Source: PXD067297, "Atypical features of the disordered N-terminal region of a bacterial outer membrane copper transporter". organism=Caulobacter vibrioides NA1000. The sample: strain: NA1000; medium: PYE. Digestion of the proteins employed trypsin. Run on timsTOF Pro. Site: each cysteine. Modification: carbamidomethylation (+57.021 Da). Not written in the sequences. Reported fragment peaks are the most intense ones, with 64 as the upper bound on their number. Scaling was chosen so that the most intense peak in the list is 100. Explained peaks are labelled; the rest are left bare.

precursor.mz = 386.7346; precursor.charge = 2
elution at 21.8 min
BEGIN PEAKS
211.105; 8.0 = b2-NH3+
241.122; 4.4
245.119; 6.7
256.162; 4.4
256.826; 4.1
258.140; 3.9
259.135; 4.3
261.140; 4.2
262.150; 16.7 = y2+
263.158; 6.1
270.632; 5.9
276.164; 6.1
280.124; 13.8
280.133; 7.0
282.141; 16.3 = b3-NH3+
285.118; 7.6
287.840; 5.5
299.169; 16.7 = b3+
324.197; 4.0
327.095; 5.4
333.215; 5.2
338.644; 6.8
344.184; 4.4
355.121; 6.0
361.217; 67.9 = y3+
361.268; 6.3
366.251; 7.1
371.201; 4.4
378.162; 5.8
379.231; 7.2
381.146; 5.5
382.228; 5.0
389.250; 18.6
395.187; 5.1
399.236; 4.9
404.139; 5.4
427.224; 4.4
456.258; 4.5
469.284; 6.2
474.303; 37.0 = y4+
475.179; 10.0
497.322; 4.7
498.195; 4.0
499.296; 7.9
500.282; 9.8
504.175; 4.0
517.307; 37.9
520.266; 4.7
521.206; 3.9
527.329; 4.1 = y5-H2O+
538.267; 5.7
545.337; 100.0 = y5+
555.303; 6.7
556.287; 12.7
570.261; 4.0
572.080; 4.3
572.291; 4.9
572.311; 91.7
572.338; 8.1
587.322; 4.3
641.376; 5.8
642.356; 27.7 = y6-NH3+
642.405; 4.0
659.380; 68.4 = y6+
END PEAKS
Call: LNALVSR (high, 90%); or LNAIVSR (very low, 10%)
Mods: none
Chemical formula: C33H61N11O10
Theoretical neutral mass: 771.4603 Da
Precursor mass error: -7.3 ppm
Bond coverage: 5 of 6
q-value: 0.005
Measured neutral mass: 771.455 Da
Stretches of unproven order: S6-R7